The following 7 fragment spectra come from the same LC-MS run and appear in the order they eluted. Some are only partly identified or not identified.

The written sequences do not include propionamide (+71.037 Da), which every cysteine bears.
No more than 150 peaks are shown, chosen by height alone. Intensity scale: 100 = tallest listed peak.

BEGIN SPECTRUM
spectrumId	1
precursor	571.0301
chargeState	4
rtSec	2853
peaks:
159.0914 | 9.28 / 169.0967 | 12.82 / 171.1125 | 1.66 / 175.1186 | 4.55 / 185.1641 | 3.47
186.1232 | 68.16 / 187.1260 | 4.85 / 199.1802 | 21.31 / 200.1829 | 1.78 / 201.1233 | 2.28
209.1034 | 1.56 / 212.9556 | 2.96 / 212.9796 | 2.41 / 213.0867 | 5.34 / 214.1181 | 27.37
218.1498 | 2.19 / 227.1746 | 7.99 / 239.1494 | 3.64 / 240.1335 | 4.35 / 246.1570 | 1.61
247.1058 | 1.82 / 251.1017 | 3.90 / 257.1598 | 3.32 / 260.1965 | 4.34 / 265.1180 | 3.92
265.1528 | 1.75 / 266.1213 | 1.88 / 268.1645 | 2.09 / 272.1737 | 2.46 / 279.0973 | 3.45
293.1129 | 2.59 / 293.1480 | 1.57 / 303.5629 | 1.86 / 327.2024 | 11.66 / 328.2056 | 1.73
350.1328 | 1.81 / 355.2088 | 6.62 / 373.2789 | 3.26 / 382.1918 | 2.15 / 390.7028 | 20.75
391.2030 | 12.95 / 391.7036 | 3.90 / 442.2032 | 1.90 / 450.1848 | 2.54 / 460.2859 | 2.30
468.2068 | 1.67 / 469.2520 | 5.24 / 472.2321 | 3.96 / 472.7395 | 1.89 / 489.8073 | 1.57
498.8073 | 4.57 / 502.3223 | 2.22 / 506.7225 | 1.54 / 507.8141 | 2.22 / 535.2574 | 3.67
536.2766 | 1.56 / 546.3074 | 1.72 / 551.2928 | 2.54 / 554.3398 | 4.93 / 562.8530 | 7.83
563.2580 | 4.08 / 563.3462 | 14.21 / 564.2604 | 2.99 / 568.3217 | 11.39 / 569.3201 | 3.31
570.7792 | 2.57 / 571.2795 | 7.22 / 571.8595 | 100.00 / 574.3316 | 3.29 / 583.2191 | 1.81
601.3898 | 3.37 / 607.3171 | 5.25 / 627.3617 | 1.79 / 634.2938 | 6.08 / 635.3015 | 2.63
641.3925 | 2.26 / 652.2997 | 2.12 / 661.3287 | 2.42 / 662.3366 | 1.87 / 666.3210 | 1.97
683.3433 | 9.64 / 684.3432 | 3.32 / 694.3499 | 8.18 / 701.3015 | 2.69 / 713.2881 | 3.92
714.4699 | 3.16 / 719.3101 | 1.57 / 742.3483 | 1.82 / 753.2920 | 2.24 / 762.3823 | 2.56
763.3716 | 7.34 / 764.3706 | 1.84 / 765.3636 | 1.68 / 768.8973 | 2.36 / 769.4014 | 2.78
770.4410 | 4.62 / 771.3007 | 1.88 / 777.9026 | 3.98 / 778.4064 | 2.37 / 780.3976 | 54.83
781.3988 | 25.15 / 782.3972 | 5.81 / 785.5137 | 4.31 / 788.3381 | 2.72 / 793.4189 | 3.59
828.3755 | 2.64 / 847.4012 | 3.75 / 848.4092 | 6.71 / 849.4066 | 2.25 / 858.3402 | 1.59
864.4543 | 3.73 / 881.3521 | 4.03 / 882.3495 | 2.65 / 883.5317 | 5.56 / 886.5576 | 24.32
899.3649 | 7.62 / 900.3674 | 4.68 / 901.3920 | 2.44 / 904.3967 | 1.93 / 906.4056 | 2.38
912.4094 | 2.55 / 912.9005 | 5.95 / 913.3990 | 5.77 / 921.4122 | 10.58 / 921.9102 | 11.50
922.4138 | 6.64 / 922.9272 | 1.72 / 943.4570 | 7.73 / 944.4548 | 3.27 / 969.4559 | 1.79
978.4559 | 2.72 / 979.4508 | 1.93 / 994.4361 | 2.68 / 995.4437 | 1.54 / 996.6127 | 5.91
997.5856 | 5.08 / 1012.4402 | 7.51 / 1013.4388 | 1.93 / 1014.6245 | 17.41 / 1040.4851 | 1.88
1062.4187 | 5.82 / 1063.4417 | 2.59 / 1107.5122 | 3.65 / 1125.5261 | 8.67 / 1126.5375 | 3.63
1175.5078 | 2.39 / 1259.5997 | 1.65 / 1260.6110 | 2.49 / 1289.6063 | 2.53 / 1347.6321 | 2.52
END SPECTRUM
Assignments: 218.1498: y2; 355.2088: y3; 469.2520: y4; 568.3217: y5; 683.3433: y6; 780.3976: y7; 390.7028: y7(2+); 943.4570: y8; 472.2321: y8(2+); 1259.5997: y11; 742.3483: y13(2+); 828.3755: y15(2+); 921.4122: y16(2+); 652.2997: y17(3+); 214.1181: b2; 327.2024: b3; 201.1233: y2-17; 551.2928: y5-17; 666.3210: y6-17; 762.3823: y7-18; 763.3716: y7-17; 382.1918: y7-17(2+); 912.4094: y16-18(2+); 912.9005: y16-17(2+); 186.1232: a2; 199.1802: int. II-28; 209.1034: int. HA; 213.0867: int. PD; 227.1746: int. II; 563.2580: int. PDVNH; 634.2938: int. PDVNHA; 159.0914: imm W; 187.1260: a2 isotope; 200.1829: int. II-28 isotope; 328.2056: b3 isotope; 391.2030: y7(2+) isotope; 391.7036: y7(2+) 2nd isotope; 564.2604: int. PDVNH isotope; 569.3201: y5 isotope; 635.3015: int. PDVNHA isotope; 684.3432: y6 isotope; 764.3706: y7-17 isotope; 781.3988: y7 isotope; 782.3972: y7 2nd isotope; 913.3990: y16-17(2+) isotope; 921.9102: y16(2+) isotope; 922.4138: y16(2+) 2nd isotope; 944.4548: y8 isotope; 1260.6110: y11 isotope
Assignment: NVIIWGN[Deamidated]HSSTQYPDVNHAK
Certainty: toss-up
Runners-up: NVIIWGNHSSTQ[Deamidated]YPDVNHAK, long shot
Species: Bos taurus

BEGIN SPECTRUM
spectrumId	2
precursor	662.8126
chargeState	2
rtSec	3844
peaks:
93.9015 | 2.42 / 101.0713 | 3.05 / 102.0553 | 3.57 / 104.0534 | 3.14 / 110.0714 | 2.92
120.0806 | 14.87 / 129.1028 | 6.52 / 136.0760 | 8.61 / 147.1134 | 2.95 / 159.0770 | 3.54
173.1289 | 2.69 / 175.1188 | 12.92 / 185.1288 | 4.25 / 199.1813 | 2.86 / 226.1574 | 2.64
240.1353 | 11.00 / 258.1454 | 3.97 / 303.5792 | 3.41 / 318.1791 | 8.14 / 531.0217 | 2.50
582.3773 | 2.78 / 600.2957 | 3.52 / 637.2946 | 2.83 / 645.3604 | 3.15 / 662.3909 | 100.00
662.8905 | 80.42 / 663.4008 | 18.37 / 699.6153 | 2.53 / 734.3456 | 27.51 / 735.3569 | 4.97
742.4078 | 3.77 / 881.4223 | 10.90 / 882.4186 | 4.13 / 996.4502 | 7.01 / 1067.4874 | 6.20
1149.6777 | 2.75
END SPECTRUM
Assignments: 175.1188: y1; 318.1791: y2; 637.2946: y5; 734.3456: y6; 881.4223: y7; 996.4502: y8; 1067.4874: y9; 159.0770: b2; 258.1454: b3; 240.1353: b3-18; 120.0806: imm F; 882.4186: y7 isotope
Assignment: GTVADFPGFDE[Methyl]R
Certainty: very likely
Explained intensity: 29%
Bonds covered: 8 of 11
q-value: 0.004
Species: Bos taurus
Order not shown by the fragments: G1-T2, G8-D10

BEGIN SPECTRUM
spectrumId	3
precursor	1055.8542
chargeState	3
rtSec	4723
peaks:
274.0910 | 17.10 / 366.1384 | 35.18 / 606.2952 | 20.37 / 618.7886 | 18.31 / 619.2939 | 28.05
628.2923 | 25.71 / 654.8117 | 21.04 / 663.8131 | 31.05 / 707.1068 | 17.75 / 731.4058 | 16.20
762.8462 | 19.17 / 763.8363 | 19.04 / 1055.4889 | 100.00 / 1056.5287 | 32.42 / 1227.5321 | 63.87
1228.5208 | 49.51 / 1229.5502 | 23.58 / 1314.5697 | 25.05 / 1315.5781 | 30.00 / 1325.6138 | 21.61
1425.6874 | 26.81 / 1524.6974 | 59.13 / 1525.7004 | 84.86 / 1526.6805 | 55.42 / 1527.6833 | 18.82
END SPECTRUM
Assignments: 1227.5321: y11; 1314.5697: y12; 1524.6974: y14; 762.8462: y14(2+); 628.2923: b11(2+); 663.8131: b12(2+); 1425.6874: b13; 619.2939: b11-18(2+); 654.8117: b12-18(2+); 1315.5781: y12 isotope; 1525.7004: y14 isotope
Assignment: RPEFFTFGGN[Deamidated]TAVLTPLSPSASENCSAYK via the M+2 peak
Certainty: long shot
Runners-up: RPEFFTFGGNTAVLTPLSPSASENCSAYK via the M+3 peak, long shot

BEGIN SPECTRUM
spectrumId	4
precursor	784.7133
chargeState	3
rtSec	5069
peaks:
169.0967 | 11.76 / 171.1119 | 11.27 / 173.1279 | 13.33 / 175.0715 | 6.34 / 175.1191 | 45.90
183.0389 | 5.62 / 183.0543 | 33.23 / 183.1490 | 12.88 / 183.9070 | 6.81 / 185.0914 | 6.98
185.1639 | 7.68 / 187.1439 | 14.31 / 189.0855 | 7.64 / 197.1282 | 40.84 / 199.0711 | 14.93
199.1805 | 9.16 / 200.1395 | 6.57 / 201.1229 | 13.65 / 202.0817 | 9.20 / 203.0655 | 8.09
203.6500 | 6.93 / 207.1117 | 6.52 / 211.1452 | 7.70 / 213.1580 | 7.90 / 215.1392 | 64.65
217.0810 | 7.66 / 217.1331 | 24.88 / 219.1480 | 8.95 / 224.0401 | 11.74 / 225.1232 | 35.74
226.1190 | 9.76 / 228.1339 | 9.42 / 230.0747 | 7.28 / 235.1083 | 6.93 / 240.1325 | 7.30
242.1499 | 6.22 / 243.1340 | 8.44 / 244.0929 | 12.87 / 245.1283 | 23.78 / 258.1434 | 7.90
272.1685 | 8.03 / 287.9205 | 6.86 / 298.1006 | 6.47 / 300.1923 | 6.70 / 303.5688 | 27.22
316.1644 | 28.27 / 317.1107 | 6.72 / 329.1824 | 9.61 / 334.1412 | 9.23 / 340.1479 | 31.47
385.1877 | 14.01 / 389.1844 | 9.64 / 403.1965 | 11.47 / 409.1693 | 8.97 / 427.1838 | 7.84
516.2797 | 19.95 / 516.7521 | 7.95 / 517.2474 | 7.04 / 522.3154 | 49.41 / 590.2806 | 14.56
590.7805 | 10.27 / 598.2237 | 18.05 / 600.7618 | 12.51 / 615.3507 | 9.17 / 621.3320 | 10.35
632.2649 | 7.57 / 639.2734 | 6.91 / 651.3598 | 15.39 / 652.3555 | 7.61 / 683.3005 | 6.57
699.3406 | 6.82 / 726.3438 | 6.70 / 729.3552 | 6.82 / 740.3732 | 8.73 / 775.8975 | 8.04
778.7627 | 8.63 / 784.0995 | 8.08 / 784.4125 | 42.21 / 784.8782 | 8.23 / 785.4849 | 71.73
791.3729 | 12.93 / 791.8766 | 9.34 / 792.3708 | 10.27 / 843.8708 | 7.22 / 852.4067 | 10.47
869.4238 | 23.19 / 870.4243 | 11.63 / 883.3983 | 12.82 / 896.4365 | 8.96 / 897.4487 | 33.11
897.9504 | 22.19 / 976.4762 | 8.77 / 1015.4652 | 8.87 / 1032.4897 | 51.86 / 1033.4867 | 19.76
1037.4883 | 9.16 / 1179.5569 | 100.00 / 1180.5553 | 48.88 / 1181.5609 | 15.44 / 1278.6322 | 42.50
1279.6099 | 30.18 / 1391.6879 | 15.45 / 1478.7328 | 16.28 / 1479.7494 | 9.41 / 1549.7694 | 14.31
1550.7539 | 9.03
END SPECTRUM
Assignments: 175.1191: y1; 522.3154: y4; 651.3598: y5; 869.4238: y6; 1032.4897: y7; 516.7521: y7(2+); 1179.5569: y8; 590.2806: y8(2+); 1278.6322: y9; 1391.6879: y10; 1478.7328: y11; 1549.7694: y12; 897.4487: y14(2+); 243.1340: b2; 852.4067: y6-17; 1015.4652: y7-17; 225.1232: b2-18; 340.1479: b3-18; 427.1838: b4-18; 639.2734: b6-17; 215.1392: a2; 173.1279: int. SL-28; 175.0715: int. DS-28; 183.1490: int. PL-28; 185.1639: int. LV-28; 201.1229: int. SL; 202.0817: int. SN; 203.0655: int. DS; 211.1452: int. PL; 213.1580: int. LV; 217.1331: int. PF-28; 245.1283: int. PF; 300.1923: int. SLV; 316.1644: int. PFA; 317.1107: int. DSN; 403.1965: int. PFAS; 516.2797: int. PFASL; 615.3507: int. PFASLV; 590.7805: y8(2+) isotope; 870.4243: y6 isotope; 897.9504: y14(2+) isotope; 1033.4867: y7 isotope; 1180.5553: y8 isotope; 1181.5609: y8 2nd isotope
Assignment: ELDSNPFASLVFYW[Dioxidation]EPLHR
Certainty: very likely
Explained intensity: 56%
Bonds covered: 12 of 18
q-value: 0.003
Species: Bos taurus
Order not shown by the fragments: E1-L2, D3-N5, P6-F7, P16-H18

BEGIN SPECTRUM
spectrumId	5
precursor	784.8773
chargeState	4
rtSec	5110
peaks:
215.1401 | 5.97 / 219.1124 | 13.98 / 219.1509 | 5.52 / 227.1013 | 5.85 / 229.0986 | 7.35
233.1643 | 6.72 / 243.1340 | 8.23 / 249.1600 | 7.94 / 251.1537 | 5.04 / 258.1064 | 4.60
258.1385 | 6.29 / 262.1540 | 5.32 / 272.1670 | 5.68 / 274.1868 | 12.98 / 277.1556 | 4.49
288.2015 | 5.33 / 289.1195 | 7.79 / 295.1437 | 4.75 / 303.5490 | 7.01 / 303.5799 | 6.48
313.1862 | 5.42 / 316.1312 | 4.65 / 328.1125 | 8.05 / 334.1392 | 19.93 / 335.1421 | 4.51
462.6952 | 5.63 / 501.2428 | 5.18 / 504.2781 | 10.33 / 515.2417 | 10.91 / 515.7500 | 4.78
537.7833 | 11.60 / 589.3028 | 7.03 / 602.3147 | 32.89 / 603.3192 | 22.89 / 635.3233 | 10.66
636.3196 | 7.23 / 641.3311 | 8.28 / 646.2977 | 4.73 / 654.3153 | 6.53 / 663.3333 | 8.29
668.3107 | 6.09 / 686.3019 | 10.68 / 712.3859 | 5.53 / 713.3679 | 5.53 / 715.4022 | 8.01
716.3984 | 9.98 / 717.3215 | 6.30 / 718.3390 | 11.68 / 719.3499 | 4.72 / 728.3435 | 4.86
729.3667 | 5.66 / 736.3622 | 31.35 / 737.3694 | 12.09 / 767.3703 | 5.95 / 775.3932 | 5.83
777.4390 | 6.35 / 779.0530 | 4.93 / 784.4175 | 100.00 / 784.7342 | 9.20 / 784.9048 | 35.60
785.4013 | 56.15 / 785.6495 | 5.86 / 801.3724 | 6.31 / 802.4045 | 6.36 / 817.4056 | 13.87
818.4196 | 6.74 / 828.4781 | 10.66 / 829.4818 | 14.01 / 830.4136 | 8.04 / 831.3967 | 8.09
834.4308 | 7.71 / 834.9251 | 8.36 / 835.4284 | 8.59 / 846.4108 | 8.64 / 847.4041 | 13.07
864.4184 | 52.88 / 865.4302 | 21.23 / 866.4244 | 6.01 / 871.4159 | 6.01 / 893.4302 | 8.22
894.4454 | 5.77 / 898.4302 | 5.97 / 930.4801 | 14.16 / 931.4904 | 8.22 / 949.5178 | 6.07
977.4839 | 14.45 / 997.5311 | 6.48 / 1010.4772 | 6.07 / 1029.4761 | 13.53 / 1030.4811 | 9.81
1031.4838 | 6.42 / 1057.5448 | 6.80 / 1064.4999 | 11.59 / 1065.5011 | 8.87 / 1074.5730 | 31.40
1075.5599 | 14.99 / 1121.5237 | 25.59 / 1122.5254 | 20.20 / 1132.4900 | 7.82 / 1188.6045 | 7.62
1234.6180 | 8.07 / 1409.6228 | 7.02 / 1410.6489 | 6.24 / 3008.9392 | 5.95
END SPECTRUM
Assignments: 274.1868: y2; 504.2781: y4; 635.3233: y5; 736.3622: y6; 864.4184: y7; 1074.5730: y9; 537.7833: y9(2+); 1188.6045: y10; 668.3107: y11(2+); 219.1124: b2; 589.3028: b6; 718.3390: b7; 817.4056: b8; 930.4801: b9; 846.4108: y7-18; 847.4041: y7-17; 1057.5448: y9-17; 636.3196: y11-64(2+); 262.1540: a3; 258.1064: int. ADA; 334.1392: int. FAD; 335.1421: int. FAD isotope; 737.3694: y6 isotope; 931.4904: b9 isotope
Assignment: AFADALEVIPMALAEN[Deamidated]SGM[Oxidation]NPIQTMTEVR
Certainty: likely
Runners-up: AFADALEVIPMALAENSGM[Oxidation]NPIQTMTEVR via the M+1 peak, long shot; AFADALEVIPM[Oxidation]ALAENSGMNPIQTMTEVR via the M+1 peak, long shot
Species: Bos taurus

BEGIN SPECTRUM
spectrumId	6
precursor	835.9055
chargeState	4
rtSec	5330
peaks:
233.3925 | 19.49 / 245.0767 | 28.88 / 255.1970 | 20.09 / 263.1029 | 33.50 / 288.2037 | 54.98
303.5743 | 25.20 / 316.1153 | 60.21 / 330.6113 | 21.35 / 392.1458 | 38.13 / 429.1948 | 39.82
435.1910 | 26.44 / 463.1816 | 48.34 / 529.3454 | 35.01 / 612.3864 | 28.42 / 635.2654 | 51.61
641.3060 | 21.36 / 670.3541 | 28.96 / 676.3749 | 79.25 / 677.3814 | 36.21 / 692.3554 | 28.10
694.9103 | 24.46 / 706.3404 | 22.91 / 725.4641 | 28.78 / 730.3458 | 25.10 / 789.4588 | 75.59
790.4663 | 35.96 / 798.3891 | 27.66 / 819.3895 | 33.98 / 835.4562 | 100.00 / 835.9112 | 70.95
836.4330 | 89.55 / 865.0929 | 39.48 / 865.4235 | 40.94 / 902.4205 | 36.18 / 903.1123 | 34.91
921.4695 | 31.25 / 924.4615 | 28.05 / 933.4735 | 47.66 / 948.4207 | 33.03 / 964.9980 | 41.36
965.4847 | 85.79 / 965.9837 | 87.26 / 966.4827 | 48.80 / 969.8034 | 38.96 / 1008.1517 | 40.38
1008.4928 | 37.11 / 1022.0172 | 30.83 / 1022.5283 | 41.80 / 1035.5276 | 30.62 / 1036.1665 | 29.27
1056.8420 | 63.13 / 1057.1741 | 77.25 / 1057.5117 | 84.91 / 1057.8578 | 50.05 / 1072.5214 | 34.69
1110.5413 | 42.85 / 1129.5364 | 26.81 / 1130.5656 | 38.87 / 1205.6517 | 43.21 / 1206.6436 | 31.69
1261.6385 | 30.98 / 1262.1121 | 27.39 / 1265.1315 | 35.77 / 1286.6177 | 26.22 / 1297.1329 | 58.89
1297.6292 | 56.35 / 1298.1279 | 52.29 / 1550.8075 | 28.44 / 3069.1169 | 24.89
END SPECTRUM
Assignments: 288.2037: y2; 529.3454: y4; 676.3749: y5; 789.4588: y6; 1205.6517: y10; 921.4695: y15(2+); 964.9980: y16(2+); 798.3891: y20(3+); 1261.6385: y21(2+); 1297.1329: y22(2+); 865.0929: y22(3+); 1056.8420: y27(3+); 435.1910: b4; 635.2654: b6; 819.3895: b8; 948.4207: b9; 725.4641: y6-64; 1265.1315: y22-64(2+); 730.3458: b7-18; 835.9112: precursor(4+); 316.1153: int. DEA; 392.1458: int. FDE; 429.1948: int. DEAI; 463.1816: int. AFDE; 677.3814: y5 isotope; 790.4663: y6 isotope; 865.4235: y22(3+) isotope; 1057.1741: y27(3+) isotope; 1057.5117: y27(3+) 2nd isotope; 1297.6292: y22(2+) isotope; 1298.1279: y22(2+) 2nd isotope
Assignment: TAFDEAIAELDTLSEESYKDSTLIM[Oxidation]QLLR, carrying a sodium ion in place of a proton (+21.982 Da) at an undetermined site
Certainty: toss-up

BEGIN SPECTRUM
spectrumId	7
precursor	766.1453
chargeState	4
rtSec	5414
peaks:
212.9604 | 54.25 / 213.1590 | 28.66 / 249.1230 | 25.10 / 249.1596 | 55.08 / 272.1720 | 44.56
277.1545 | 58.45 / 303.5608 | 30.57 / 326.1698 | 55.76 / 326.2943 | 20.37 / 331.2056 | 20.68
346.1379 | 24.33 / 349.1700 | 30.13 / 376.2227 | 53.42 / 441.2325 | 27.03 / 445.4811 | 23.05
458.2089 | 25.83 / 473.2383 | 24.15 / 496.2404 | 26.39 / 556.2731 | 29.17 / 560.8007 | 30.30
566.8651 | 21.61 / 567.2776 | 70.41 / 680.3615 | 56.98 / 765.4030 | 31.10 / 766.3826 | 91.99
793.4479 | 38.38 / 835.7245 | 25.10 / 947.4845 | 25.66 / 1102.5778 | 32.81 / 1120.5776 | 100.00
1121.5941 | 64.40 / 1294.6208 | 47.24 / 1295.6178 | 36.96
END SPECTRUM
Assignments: 349.1700: y3; 496.2404: y4; 567.2776: y5; 680.3615: y6; 793.4479: y7; 1120.5776: y10; 560.8007: y10(2+); 1294.6208: y11; 277.1545: b2; 376.2227: b3; 1102.5778: y10-18; 249.1596: a2; 213.1590: int. LV; 249.1230: int. FT; 326.1698: int. PLD; 441.2325: int. PTEI; 458.2089: int. FFY; 473.2383: int. PLDF; 1295.6178: y11 isotope
Assignment: YLVLFFYPLDFTFVCPTEIIAFSDK via the M+2 peak
Certainty: very likely
Explained intensity: 62%
Bonds covered: 9 of 24
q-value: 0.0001
Species: Bos taurus
Order not shown by the fragments: Y1-L2, L4-V14, P16-E18, S23-K25

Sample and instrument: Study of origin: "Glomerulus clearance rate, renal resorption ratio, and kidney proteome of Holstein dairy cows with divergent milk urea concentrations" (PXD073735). The material is from Bos taurus. Sample details: strain: German Holstein; material: kidney cortex and medulla; medium: total mixed ration, 15% crude protein. Digest: trypsin. The experiment used Q Exactive HF as its mass spectrometer.